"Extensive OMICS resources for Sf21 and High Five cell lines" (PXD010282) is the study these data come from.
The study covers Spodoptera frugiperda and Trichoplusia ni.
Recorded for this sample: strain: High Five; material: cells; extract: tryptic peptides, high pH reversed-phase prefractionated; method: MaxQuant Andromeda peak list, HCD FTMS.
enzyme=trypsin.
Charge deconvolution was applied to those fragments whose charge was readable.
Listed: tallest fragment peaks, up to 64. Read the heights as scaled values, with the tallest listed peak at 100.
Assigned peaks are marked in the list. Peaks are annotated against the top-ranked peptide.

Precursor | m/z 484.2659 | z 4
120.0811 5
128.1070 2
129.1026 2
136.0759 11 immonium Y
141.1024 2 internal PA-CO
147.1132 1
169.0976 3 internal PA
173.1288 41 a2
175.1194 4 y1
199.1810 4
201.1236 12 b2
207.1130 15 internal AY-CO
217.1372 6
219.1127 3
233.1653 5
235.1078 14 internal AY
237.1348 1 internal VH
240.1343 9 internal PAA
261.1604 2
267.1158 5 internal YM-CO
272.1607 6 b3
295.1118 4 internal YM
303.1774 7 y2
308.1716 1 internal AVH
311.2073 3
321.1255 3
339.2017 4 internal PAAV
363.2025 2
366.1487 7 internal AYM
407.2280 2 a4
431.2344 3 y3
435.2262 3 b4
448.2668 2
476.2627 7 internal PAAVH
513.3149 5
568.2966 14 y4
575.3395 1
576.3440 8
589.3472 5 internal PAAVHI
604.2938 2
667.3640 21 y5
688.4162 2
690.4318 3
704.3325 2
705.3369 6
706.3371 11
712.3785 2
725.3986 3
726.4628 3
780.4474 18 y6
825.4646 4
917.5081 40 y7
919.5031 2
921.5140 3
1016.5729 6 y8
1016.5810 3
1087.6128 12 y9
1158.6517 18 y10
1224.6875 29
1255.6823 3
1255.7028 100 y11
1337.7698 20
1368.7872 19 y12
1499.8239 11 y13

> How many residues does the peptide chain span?
Residue count: 17.

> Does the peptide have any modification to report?
Modifications to report: none.

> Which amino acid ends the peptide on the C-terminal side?
Arginine, i.e. R.

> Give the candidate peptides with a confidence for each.
TVAYMLPAAVHIVHQQR
Chance of being right: 0.99
Next best: n/a

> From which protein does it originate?
RNA helicase (LOC113496527, A0A7E5VTW0, Trichoplusia ni), residues 290 to 306.

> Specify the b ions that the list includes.
b2, b3 and b4.

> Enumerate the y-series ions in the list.
y1, y2, y3, y4, y5, y6, y7, y8, y9, y10, y11, y12 and y13.